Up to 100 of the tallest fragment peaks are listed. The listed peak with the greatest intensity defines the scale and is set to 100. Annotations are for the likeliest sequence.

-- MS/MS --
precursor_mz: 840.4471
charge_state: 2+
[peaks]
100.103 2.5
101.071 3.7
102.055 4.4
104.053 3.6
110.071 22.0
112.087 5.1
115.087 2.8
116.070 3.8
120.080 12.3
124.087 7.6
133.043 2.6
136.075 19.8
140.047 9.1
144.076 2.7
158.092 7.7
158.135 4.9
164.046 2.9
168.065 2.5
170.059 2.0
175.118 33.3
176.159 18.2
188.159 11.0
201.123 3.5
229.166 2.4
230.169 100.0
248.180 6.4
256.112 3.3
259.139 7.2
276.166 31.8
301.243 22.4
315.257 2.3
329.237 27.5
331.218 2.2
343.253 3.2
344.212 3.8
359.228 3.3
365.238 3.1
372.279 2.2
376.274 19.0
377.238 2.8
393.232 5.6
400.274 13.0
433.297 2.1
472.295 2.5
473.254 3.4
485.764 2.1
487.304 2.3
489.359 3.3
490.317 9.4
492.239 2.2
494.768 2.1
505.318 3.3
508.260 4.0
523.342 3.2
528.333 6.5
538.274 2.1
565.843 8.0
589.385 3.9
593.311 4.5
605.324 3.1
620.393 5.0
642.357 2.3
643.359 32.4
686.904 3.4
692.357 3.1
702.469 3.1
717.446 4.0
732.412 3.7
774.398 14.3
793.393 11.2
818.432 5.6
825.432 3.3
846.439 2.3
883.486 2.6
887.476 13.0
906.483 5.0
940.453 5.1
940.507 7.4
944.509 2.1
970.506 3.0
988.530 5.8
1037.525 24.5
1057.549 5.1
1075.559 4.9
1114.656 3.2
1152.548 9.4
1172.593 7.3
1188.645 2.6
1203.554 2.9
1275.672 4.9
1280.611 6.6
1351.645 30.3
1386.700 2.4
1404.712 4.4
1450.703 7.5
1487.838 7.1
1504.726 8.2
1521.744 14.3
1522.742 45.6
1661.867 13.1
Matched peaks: 175.118 [y1], 276.166 [y2], 492.239 [y4], 605.324 [y5], 692.357 [y6], 906.483 [y8], 1037.525 [y9], 1152.548 [y10], 1280.611 [y11], 1351.645 [y12], 329.237 [b1], 400.274 [b2], 528.333 [b3], 643.359 [b4], 774.398 [b5], 887.476 [b6], 988.530 [b7], 1075.559 [b8], 1188.645 [b9], 1275.672 [b10], 1404.712 [b11], 158.092 [y1-NH3], 259.139 [y2-NH3], 1057.549 [b8-H2O], 1386.700 [b11-H2O], 301.243 [a1], 372.279 [a2], 101.071 [immonium Q], 102.055 [immonium E], 104.053 [immonium M], 112.087 [immonium R-NH3], 230.169 [whole tag]
Leading candidate: [TMT6plex]-VAQDMLTSLSETR (0.99)
PTMs: a TMT 6/10/11-plex tag on the N-terminus
Formula: C67[13C]4H123N18[15N]O25S
Theoretical neutral mass: 1678.8763 Da
Explained intensity: 51%
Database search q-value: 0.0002
Measured neutral mass: 1678.880 Da
Order taken from the database: none

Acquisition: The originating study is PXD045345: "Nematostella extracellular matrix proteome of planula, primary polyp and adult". Sample: Nematostella vectensis. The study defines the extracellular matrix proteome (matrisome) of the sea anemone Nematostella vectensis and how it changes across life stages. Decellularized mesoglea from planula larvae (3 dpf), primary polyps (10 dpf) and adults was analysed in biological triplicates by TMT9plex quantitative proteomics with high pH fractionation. Digestion: trypsin. Spectra from Q Exactive.